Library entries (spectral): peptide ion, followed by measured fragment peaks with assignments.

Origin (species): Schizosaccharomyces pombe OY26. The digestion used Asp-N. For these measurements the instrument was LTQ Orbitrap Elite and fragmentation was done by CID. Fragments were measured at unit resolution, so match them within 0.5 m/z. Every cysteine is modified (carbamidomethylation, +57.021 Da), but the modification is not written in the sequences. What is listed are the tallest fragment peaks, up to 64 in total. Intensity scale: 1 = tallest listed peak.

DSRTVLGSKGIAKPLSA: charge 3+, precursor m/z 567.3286
944.49 0.040 b9
817.36 0.086 b8 iso1
816.37 0.200 b8
798.39 0.053 b8-H2O
762.75 0.149 b15++
757.43 0.138 y8 iso1
756.44 0.344 y8
748.62 0.033
730.56 0.041 b7 iso1
729.43 0.142 b7
714.13 0.055
705.49 0.076
701.40 0.079
699.42 0.075 y7
683.69 0.072
674.35 0.042
673.29 0.077 b6 iso1
672.42 0.200 b6
671.72 0.048
668.50 0.054
662.36 0.054
659.54 0.042
657.67 0.278 b13++
656.52 0.056
652.53 0.054
634.05 0.042
631.47 0.049
609.14 0.035
601.64 0.040
599.75 0.034
593.55 0.054
591.41 0.032
587.41 0.053 y6 iso1
586.37 0.182 y6
537.87 0.148 b16+++
531.95 0.153
529.22 1.000 y16+++
528.25 0.043
523.06 0.137
522.18 0.042
516.96 0.039
515.31 0.126 y5
514.47 0.065
508.80 0.078
505.53 0.048
502.77 0.035
501.50 0.101 b10++
499.85 0.126
499.12 0.036
497.21 0.040
493.16 0.070
492.33 0.080 b10-H2O++
486.83 0.066
483.55 0.034
477.18 0.033
470.77 0.079
463.77 0.043
461.60 0.041
444.19 0.056
443.07 0.091 y9++
435.14 0.034
426.23 0.037
387.24 0.099 y4
211.07 0.046
Confidence in the match: very high

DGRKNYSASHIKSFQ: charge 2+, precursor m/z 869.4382
1230.57 0.173 b11 iso1
1229.50 0.326 b11
1202.56 0.107
1201.54 0.153
1117.50 0.114 b10 iso1
1116.50 0.228 b10
979.44 0.084 b9
962.34 0.058
961.33 0.119 b9-H2O
892.40 0.117 b8
837.26 0.069
834.47 0.132
833.38 0.116
829.45 0.096 y7-NH3
819.86 0.068
812.12 1.000 y14++
809.54 0.143
808.35 0.143
805.59 0.089
804.34 0.087
803.44 0.203
796.54 0.451 b14++
794.80 0.055
791.32 0.058
787.60 0.325
782.47 0.105
779.27 0.079
778.36 0.096
773.96 0.102
765.04 0.077
760.83 0.073
760.23 0.097
759.37 0.102 y6
755.44 0.193
754.44 0.158
753.63 0.077
739.19 0.167
729.89 0.073
723.32 0.113
717.62 0.058
706.26 0.095
705.01 0.193
696.23 0.069
691.66 0.076
679.73 0.247
671.49 0.070
655.52 0.064
654.27 0.125
622.25 0.212 y5
615.45 0.548 b11++
606.52 0.184
601.48 0.301
594.22 0.058
593.02 0.058
592.35 0.085
558.93 0.294
557.86 0.152
550.36 0.068
549.71 0.071
544.50 0.115
535.87 0.058
510.28 0.065 y4 iso1
509.25 0.287 y4
501.33 0.065
Confidence in the match: very high

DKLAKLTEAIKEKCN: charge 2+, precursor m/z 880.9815
1468.93 0.108 b13
1404.71 0.102 y12
1341.66 0.133
1340.80 0.111 b12
1333.60 0.111 y11
1323.76 0.120 b12-NH3
1211.70 0.121 b11
1206.60 0.158 y10 iso1
1205.59 0.366 y10
1188.43 0.140
1093.53 0.220 y9 iso1
1092.49 0.420 y9
1084.61 0.302 b10 iso1
1083.61 0.611 b10
1076.51 0.136
1075.31 0.140
1065.59 0.138 b10-H2O
991.36 0.179 y8
970.55 0.147 b9
899.48 0.154 b8
852.08 0.113
850.49 0.183
847.68 0.099
846.40 0.118
845.29 0.267
843.76 0.123
842.40 0.112
835.49 0.122
826.74 0.152
824.58 0.208
823.78 0.888 y14++
815.44 1.000 b14++
809.66 0.113
806.67 0.129
800.44 0.137
793.72 0.109
792.51 0.106 y6 iso1
791.39 0.218 y6
774.52 0.107
771.83 0.167
770.31 0.105 b7
761.29 0.192
760.45 0.378
759.49 0.124 y13++
751.52 0.135
750.64 0.103
747.80 0.131
736.00 0.140
734.87 0.249
727.50 0.101
702.77 0.099
679.40 0.123 y5 iso1
678.24 0.374 y5
671.12 0.115
669.41 0.195 b6
661.37 0.233
651.32 0.238 b6-H2O
638.72 0.104
556.36 0.186 b5
550.25 0.146 y4
428.20 0.139 b4
421.30 0.151 y3
357.18 0.127 b3
339.19 0.146 b3-H2O
Confidence in the match: very high